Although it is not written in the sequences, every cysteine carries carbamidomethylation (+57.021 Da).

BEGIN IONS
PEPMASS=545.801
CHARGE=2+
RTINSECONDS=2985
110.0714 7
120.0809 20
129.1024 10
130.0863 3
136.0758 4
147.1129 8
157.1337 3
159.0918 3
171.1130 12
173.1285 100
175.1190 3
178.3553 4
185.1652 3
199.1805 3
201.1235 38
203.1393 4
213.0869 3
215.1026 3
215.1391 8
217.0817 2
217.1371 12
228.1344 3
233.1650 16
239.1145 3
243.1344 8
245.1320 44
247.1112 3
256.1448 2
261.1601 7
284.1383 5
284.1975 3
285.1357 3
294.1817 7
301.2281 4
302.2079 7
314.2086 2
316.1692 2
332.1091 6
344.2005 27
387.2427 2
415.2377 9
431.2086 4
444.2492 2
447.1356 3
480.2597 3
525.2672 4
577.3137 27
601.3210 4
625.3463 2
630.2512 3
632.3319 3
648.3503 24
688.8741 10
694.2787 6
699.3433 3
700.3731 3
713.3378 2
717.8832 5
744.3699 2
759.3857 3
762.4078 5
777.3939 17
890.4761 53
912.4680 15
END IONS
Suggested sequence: TVLEAPWFK - 0.99
Molecular formula: C54H79N11O13 | Monoisotopic mass: 1089.5859 Da | Bond coverage: 7 of 8 | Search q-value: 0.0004 | Measured neutral mass: 1089.587 Da | Stretches of unproven order: T1-V2
Fragment assignments: {"y1": 147.1129, "y2": 294.1817, "y3": 480.2597, "y4": 577.3137, "y5": 648.3503, "y6": 777.3939, "y7": 890.4761, "b2": 201.1235, "b3": 314.2086, "y1-H2O": 129.1024, "y1-NH3": 130.0863, "y5-NH3²⁺": 316.1692, "y6-H2O": 759.3857, "a2": 173.1285, "internal LE-CO": 215.1391, "internal LE": 243.1344, "internal PW-CO": 256.1448, "internal PW": 284.1383, "internal PWF": 431.2086, "imm F": 120.0809, "imm W": 159.0918}

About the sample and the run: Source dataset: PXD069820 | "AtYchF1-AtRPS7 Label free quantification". Sample organism: Arabidopsis thaliana. Label-free proteomics of Arabidopsis seedlings overexpressing AtYchF1 or AtRPS7 in their respective knockdown mutant backgrounds. Lines expressing interaction-deficient mutant forms are included to assess the functional significance of the YchF1–RPS7 interaction, with Columbia wild type as a control. Experimental condition: material: whole seedlings; time: 11 days old. The protease used was trypsin. MS2 spectra: HCD, acquired on Orbitrap Fusion Lumos.